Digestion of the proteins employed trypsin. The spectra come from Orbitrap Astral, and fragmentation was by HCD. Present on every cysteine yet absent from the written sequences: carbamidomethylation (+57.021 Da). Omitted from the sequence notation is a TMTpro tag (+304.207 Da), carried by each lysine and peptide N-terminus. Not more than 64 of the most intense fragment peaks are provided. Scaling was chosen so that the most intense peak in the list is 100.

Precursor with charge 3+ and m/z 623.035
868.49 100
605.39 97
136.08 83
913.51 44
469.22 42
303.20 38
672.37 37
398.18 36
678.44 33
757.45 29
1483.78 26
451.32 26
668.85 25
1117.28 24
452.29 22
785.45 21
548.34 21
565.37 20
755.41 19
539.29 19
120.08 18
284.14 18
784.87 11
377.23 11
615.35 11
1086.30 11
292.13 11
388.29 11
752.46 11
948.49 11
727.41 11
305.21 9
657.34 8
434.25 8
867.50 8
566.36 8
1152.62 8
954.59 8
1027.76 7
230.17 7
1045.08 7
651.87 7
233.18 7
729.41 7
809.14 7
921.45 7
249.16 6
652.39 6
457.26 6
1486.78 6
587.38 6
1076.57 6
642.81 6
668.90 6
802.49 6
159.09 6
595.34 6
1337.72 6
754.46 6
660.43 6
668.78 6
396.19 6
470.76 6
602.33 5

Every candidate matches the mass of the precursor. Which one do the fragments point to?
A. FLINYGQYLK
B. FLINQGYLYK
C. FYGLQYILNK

FYGLQYILNK, listed as C. Matches among the b and y ions: 5 for A, 5 for B and 10 for C.

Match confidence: confident
Labelled peaks: 136.08 = imm(Y); 913.51 = b_5; 672.37 = b_3; 678.44 = y_3; 451.32 = y_1; 452.29 = b_1; 785.45 = b_4; 548.34 = y_2-NH3; 565.37 = y_2; 120.08 = imm(F); 615.35 = b_2; 305.21 = intact tag; 954.59 = y_5; 1076.57 = b_6; 660.43 = y_3-H2O